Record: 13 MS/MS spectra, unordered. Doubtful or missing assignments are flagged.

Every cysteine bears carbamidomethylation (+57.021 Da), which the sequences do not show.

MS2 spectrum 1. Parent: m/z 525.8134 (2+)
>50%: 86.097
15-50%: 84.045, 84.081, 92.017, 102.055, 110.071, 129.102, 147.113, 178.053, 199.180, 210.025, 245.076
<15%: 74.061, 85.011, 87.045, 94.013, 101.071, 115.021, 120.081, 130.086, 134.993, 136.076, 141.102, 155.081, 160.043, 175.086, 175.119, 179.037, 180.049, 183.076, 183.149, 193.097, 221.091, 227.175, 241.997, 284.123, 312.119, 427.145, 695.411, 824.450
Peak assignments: 147.113 y1, 695.411 y6, 824.450 y7, 227.175 b2, 129.102 y1-H2O, 130.086 y1-NH3, 199.180 a2, 84.045 Imm-E-H2O, 84.081 Imm-K-NH3, 86.097 Imm-L/I, 102.055 Imm-E, 136.076 Imm-Y
Matches: {"LLEYSGLKK": "90%"}
Monoisotopic mass: 1049.6121 Da

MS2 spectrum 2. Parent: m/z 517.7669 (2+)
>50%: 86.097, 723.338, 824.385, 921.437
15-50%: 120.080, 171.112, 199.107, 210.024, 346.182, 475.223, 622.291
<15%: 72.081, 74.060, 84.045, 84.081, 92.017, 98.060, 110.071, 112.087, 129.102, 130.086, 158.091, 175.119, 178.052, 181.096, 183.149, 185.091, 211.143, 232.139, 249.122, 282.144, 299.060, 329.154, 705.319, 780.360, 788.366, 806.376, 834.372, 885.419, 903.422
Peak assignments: 175.119 y1, 232.139 y2, 346.182 y3, 475.223 y4, 622.291 y5, 723.338 y6, 824.385 y7, 921.437 y8, 211.143 b2, 158.091 y1-NH3, 329.154 y3-NH3, 806.376 y7-H2O, 903.422 y8-H2O, 183.149 a2, 171.112 int. PT-CO, 181.096 int. PT-H2O, 199.107 int. PT, 249.122 int. TF, 74.060 Imm-T, 84.045 Imm-E-H2O, 86.097 Imm-L/I, 112.087 Imm-R-NH3, 120.080 Imm-F
Matches: {"IPTTFENGR": "99%"}
Monoisotopic mass: 1033.5193 Da

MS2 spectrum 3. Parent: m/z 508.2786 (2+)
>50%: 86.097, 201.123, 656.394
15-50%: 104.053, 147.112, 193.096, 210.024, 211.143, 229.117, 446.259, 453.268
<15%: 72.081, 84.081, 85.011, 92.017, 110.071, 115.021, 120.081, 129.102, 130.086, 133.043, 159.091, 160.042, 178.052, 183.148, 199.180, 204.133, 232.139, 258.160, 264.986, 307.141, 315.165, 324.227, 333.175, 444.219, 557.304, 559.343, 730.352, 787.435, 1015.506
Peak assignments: 147.112 y1, 204.133 y2, 333.175 y3, 446.259 y4, 559.343 y5, 656.394 y6, 787.435 y7, 229.117 b2, 129.102 y1-H2O, 130.086 y1-NH3, 315.165 y3-H2O, 201.123 a2, 183.148 int. PL-CO, 211.143 int. PL, 324.227 int. PLL, 453.268 int. PLLE, 84.081 Imm-K-NH3, 86.097 Imm-L/I, 104.053 Imm-M
Matches: {"DLMPLLEGK": "99%"}
Monoisotopic mass: 1014.5420 Da

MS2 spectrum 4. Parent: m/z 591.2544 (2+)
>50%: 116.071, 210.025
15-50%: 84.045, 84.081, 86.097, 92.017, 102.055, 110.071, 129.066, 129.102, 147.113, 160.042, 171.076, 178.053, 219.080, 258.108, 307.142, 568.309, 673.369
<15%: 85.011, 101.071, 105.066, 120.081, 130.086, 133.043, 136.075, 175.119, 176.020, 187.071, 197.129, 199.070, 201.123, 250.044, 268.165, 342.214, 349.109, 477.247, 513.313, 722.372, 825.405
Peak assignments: 147.113 y1, 307.142 y2, 477.247 y4, 673.369 y6, 129.102 y1-H2O, 130.086 y1-NH3, 219.080 a2, 84.081 Imm-K-NH3, 133.043 Imm-C(cam)
Matches: {"DMM[+15.9949]DPVAVCK": "75%", "DM[+15.9949]MDPVAVCK": "15%"}
Positional isomers that this scan does not fully resolve.

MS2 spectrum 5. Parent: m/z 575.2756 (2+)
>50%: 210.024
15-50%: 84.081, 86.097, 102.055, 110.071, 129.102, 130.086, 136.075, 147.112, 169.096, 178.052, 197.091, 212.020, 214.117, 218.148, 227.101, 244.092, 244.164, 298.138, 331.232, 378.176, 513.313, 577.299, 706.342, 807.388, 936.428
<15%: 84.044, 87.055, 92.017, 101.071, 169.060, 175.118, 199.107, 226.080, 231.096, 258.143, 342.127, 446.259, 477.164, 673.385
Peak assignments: 147.112 y1, 218.148 y2, 331.232 y3, 446.259 y4, 577.299 y5, 706.342 y6, 807.388 y7, 936.428 y8, 214.117 b2, 129.102 y1-H2O, 130.086 y1-NH3, 197.091 b2-NH3, 477.164 int. TEMD, 84.044 Imm-E-H2O, 84.081 Imm-K-NH3, 86.097 Imm-L/I, 87.055 Imm-N, 102.055 Imm-E
Matches: {"VNETEMDIAK": "99%"}
Monoisotopic mass: 1148.5383 Da

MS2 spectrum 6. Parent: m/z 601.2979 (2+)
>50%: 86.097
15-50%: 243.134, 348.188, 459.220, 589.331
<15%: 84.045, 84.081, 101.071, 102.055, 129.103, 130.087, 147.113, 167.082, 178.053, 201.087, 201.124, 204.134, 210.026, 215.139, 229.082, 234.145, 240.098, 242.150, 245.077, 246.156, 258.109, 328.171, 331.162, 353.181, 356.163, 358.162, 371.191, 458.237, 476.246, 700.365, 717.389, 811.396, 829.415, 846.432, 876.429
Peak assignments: 147.113 y1, 234.145 y2, 348.188 y3, 476.246 y4, 589.331 y5, 717.389 y6, 846.432 y7, 356.163 b3, 129.103 y1-H2O, 130.087 y1-NH3, 331.162 y3-NH3, 458.237 y4-H2O, 459.220 y4-NH3, 700.365 y6-NH3, 84.045 a1, 328.171 a3, 215.139 int. IE-CO, 240.098 int. EQ-H2O, 242.150 int. QL, 243.134 int. IE, 258.109 int. EQ, 353.181 int. IEQ-H2O, 371.191 int. IEQ, 84.081 Imm-K-NH3, 86.097 Imm-L/I, 101.071 Imm-Q, 102.055 Imm-E
Matches: {"[-17.0265]-QMIEQLQNSK": "99%"}
Monoisotopic mass: 1200.5809 Da

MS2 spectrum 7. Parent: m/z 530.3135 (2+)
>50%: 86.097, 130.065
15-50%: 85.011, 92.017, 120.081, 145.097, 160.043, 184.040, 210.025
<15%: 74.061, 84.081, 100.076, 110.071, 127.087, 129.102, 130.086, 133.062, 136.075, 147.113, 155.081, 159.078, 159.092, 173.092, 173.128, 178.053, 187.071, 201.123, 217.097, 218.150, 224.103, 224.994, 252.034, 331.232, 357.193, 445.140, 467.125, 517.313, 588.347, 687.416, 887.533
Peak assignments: 147.113 y1, 218.150 y2, 331.232 y3, 517.313 y4, 588.347 y5, 687.416 y6, 887.533 y8, 173.092 b2, 129.102 y1-H2O, 130.086 y1-NH3, 201.123 y2-NH3, 155.081 b2-H2O, 145.097 a2, 357.193 int. VAW, 74.061 Imm-T, 84.081 Imm-K-NH3, 86.097 Imm-L/I, 159.092 Imm-W
Matches: {"ATSIVAWLAK": "99%"}
Monoisotopic mass: 1058.6124 Da

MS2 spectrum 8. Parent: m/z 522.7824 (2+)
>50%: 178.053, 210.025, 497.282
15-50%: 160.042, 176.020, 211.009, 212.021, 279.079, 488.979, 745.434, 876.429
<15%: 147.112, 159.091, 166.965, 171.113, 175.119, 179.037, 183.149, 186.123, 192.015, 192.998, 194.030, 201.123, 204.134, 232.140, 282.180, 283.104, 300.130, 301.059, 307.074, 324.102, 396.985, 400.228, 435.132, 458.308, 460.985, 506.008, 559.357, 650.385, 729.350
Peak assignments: 175.119 y1, 232.140 y2, 458.308 y4, 559.357 y5, 745.434 y6, 300.130 b3, 283.104 b3-NH3, 159.091 Imm-W
Matches: {"NGQWTLIGR": "99%"}
Monoisotopic mass: 1043.5512 Da

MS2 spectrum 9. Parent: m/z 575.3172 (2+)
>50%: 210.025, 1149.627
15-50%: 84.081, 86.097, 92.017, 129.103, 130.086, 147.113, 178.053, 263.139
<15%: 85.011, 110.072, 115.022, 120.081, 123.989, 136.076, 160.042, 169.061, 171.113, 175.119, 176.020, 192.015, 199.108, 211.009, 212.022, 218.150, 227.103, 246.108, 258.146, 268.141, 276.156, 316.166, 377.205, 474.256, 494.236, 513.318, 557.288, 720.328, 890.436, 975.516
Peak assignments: 147.113 y1, 268.141 b2, 494.236 b4, 720.328 b6, 890.436 b8, 129.103 y1-H2O, 130.086 y1-NH3, 1149.627 parent, 84.081 Imm-K-NH3, 86.097 Imm-L/I
Matches: {"[-17.0265]-QRPEPELGLK": "99%"}
Monoisotopic mass: 1148.6190 Da

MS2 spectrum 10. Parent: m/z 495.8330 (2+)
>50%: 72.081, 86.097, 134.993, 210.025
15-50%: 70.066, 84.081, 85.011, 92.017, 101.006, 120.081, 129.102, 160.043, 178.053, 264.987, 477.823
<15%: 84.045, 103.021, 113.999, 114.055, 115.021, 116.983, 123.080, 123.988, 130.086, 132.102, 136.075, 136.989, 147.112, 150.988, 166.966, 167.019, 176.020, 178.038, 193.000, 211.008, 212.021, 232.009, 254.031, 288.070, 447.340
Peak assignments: none
Matches: unknown

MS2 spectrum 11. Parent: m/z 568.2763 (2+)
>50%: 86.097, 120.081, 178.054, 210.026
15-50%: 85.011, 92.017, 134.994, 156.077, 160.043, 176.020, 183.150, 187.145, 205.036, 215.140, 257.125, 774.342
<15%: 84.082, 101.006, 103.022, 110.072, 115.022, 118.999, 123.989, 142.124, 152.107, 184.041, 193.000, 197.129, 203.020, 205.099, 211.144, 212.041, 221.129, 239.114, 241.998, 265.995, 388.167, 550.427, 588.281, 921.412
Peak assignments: none
Matches: no peptide assigned

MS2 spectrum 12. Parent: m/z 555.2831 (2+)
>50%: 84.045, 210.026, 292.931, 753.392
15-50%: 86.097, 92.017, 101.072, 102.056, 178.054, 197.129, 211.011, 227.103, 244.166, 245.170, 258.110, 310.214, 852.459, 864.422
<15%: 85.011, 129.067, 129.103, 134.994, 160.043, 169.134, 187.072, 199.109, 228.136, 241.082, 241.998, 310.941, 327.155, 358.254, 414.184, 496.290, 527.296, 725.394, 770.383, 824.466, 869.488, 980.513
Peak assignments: none
Matches: not identified

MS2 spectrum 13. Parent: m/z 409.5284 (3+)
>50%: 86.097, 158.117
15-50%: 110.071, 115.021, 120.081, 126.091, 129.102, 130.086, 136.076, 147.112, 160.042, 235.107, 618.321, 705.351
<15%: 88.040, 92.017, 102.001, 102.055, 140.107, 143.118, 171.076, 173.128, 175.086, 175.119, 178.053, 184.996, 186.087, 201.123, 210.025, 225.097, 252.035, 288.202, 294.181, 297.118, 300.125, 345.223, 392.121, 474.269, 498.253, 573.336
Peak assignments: 147.112 y1, 498.253 y4, 129.102 y1-H2O, 130.086 y1-NH3, 88.040 a1, 235.107 a2, 86.097 Imm-L/I, 102.055 Imm-E, 110.071 Imm-H, 120.081 Imm-F, 136.076 Imm-Y
Matches: {"DFESHITSYK": "50%"}

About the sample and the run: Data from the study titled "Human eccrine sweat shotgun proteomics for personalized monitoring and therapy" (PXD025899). Material from Homo sapiens was analysed. The sample was digested using trypsin. Tandem mass spectra were obtained on Q Exactive Plus. Note that fragments of known charge are reported as if singly charged.